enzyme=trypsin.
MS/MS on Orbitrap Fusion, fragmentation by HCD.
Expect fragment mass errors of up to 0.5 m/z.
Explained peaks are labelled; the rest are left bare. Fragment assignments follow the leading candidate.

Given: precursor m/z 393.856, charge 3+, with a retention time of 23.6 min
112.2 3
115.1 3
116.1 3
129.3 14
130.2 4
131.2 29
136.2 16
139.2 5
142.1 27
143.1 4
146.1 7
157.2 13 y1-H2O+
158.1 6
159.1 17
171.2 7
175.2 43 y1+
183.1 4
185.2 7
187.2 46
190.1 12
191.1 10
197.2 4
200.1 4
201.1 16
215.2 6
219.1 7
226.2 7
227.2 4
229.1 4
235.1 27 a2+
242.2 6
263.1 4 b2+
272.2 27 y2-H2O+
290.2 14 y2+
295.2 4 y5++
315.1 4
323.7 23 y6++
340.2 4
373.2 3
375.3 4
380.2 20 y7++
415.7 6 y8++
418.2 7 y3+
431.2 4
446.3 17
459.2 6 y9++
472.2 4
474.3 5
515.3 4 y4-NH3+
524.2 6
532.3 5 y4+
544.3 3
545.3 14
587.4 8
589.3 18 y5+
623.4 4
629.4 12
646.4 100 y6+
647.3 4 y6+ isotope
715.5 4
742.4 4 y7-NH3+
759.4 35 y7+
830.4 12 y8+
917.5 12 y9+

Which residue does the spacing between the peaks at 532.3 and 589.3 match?
The gap comes to 57.0. The residue that fits is glycine (G), residue mass 57.0.

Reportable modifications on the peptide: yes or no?
Negative.

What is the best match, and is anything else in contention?
MMSALGGNKDR
Match confidence: 99%
Other possibilities: -

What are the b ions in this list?
b2.

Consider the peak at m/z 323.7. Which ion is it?
It is y6++ at m/z 323.7: the last 6 residues (GGNKDR), charge 2+.